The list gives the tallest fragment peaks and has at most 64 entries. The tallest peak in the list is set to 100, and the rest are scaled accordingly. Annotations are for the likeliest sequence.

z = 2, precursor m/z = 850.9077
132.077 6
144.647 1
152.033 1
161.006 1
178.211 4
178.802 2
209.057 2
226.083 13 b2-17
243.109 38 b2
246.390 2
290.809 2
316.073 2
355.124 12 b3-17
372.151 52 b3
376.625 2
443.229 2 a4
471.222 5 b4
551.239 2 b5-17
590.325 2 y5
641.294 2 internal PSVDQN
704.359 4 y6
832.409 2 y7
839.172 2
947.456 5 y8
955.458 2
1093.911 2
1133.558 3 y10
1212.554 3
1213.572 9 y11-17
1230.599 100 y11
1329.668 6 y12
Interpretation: NQEVPSVDQNSLNEK, confident
Modified residues: none
Matched intensity: 89%
Bond coverage: 8 of 14
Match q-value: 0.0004
Species: Trichoplusia ni
Order not fixed by the main ion series: N1-Q2, S6-V7, S11-K15

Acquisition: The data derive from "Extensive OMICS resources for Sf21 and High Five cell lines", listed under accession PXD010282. The study's record names Spodoptera frugiperda and Trichoplusia ni. Sample details: strain: High Five; material: cells; extract: tryptic peptides, high pH reversed-phase prefractionated; method: MaxQuant Andromeda peak list, HCD FTMS. The digestion used trypsin. The software merged each recognised isotope cluster into one peak at charge 1.